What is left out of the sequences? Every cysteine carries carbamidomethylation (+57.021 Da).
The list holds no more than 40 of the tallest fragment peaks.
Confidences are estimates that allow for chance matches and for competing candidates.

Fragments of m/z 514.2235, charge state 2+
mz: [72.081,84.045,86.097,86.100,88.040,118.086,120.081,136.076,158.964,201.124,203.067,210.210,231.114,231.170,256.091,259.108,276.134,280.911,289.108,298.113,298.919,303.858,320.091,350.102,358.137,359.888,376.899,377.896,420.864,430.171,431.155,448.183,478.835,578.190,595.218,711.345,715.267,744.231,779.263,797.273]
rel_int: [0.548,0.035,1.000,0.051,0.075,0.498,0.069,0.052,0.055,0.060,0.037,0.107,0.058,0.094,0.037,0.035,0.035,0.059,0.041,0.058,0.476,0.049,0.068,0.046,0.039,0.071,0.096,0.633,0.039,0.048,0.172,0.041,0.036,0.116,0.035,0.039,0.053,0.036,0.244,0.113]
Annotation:
imm(V) 72.081
imm(Q-NH3) 84.045
imm(L/I) 86.097
imm(D) 88.040
y1 118.086
imm(F) 120.081
internal SD 203.067
y2 231.170
b2-NH3 259.108
b2 276.134
internal GDM[Oxidation] 320.091
internal DM[Oxidation]S 350.102
b4-H2O 430.171
b4-NH3 431.155
b4 448.183
b5-NH3 578.190
b5 595.218
b7-H2O 779.263
b7 797.273
Plausible peptides: {"QFGDM[Oxidation]SDLV": "very high, 99%"}
Modifications: oxidation on M5; Molecular formula: C43H66N10O17S; Theoretical neutral mass: 1026.4328 Da; Precursor mass error: -0.4 ppm; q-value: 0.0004; From protein: Uncharacterized protein (NVIE_025910, A0A060HUX3); Observed mass: 1026.432 Da; Residues the ladder does not order: Q1-F2, G3-D4, S6-D7

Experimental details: Species sampled: Nitrososphaera viennensis EN76. Conditions of this sample: strain: EN76; material: membrane fraction; medium: freshwater medium with ammonium chloride and pyruvate; setting: continuous bioreactor culture; extract: n-dodecyl-beta-D-maltoside solubilised membrane proteins, gel bands. The peptides result from digestion with trypsin. The measurements were made on Q Exactive HF. Fragments with a clear isotope pattern were recalculated as singly charged ions.